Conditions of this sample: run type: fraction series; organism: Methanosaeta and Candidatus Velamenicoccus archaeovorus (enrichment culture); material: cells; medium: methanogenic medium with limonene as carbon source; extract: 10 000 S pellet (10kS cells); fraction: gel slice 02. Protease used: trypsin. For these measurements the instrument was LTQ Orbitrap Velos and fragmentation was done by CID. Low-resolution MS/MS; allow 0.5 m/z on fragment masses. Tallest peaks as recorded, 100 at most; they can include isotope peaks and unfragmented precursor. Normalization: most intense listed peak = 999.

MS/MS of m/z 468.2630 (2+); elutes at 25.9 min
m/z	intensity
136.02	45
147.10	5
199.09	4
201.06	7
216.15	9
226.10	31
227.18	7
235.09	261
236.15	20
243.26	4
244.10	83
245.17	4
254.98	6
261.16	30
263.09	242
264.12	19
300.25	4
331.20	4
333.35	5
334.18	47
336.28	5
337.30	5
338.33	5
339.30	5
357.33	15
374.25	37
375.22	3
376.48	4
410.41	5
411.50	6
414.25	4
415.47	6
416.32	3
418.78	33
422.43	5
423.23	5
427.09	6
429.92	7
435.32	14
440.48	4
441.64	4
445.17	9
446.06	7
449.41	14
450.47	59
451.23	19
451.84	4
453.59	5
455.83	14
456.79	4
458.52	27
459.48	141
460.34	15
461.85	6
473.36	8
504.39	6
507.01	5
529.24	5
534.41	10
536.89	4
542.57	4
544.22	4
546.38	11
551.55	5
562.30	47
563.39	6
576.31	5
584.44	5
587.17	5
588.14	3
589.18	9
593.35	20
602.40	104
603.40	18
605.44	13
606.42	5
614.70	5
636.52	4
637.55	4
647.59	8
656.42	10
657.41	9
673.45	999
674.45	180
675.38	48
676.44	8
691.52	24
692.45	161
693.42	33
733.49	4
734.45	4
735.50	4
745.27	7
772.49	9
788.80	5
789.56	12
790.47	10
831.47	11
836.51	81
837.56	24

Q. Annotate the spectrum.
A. Y immonium 136.02; a2 235.09; y2-17 244.10; y2 261.16; b2 263.09; b3 334.18; y3 374.25; y3+i 375.22; y7^2 418.78; parent-18^2 459.48; b5 562.30; b5+i 563.39; y5 602.40; y5+i 603.40; y6 673.45; y6+i 674.45; b6 675.38; b6+i 676.44; y7 836.51; y7+i 837.56

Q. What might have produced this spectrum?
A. VYAEVLNK, 99%

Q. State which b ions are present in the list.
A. b2, b3, b5 and b6.

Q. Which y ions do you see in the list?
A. y2, y3, y5, y6 and y7.